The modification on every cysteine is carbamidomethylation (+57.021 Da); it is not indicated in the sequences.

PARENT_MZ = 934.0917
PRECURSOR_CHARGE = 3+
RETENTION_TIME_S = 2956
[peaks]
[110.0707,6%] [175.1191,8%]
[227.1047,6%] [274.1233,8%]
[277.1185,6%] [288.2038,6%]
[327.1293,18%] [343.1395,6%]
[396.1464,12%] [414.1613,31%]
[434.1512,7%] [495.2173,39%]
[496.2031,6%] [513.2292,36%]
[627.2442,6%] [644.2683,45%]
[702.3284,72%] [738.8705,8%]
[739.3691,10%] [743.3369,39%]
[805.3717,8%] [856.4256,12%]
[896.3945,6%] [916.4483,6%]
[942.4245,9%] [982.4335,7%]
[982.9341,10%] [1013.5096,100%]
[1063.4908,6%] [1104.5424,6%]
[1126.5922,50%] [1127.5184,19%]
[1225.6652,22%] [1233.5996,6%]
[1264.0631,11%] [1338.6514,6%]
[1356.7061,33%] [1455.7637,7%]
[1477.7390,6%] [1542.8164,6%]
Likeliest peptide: not identified

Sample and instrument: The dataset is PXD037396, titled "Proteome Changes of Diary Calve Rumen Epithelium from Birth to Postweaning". Sample from Bos taurus. Conditions of this sample: strain: Holstein; material: rumen epithelium. Digestion: trypsin. Instrument used: Q Exactive HF. Fragmentation used: HCD.